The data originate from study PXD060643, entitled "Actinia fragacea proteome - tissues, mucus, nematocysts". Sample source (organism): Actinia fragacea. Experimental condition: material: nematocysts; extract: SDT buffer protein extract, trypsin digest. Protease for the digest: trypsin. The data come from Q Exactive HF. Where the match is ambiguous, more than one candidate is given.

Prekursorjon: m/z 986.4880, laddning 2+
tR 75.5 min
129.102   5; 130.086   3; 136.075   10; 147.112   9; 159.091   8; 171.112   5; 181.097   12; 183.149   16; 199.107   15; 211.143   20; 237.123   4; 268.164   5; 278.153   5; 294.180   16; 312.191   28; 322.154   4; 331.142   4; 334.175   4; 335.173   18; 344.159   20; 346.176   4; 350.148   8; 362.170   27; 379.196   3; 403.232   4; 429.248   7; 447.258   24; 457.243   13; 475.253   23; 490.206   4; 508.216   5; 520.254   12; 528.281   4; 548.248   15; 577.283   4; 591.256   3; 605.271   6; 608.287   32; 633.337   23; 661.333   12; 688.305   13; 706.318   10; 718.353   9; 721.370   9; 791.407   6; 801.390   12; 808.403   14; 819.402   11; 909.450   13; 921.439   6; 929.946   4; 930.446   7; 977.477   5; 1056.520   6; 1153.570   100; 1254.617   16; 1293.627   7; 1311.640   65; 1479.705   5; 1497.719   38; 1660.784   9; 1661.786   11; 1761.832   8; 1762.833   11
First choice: LPTYWGTPFTSIC[Carbamidomethyl]LGMK
How sure: almost certain, 99%
Modified residues: carbamidomethylation on C13 | Theoretical neutral mass: 1970.9634 Da | Precursor mass error: -1.0 ppm | Bonds covered: 15 of 16 | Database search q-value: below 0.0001 | Protein match: Uncharacterized skeletal organic matrix protein 5-like (LOC116303606, A0A6P8IS24) | Order not fixed by the main ion series: C13-L14
Interpreted peaks:
- y1, 147.112
- y2, 278.153
- y3, 335.173
- y5, 608.287
- y6, 721.370
- y7, 808.403
- y8, 909.450
- y9, 1056.520
- y10, 1153.570
- y11, 1254.617
- y12, 1311.640
- y13, 1497.719
- y14, 1660.784
- y15, 1761.832
- y16^2+, 929.946
- b2, 211.143
- b3, 312.191
- b4, 475.253
- b5, 661.333
- b6, 718.353
- b7, 819.402
- y1-18, 129.102
- y1-17, 130.086
- y5-17, 591.256
- y9-17^2+, 520.254
- y12-18, 1293.627
- y13-18, 1479.705
- y16-17^2+, 921.439
- b3-18, 294.180
- b4-18, 457.243
- b7-18, 801.390
- a2, 183.149
- a4, 447.258
- a5, 633.337
- a7, 791.407
- precursor-18^2+, 977.477
- int(LG), 171.112
- int(PT-18), 181.097
- int(PT), 199.107
- int(YW-28), 322.154
- int(C[Carbamidomethyl]LG), 331.142
- int(PTY-18), 344.159
- int(TPF), 346.176
- int(YW), 350.148
- int(PTY), 362.170
- int(TYWG), 508.216
- int(PTYW), 548.248
- int(PTYWG), 605.271
- int(PTYWGT), 706.318
- immonium Y, 136.075
- immonium W, 159.091
- y16^2+ isotope, 930.446
- y14 isotope, 1661.786
- y15 isotope, 1762.833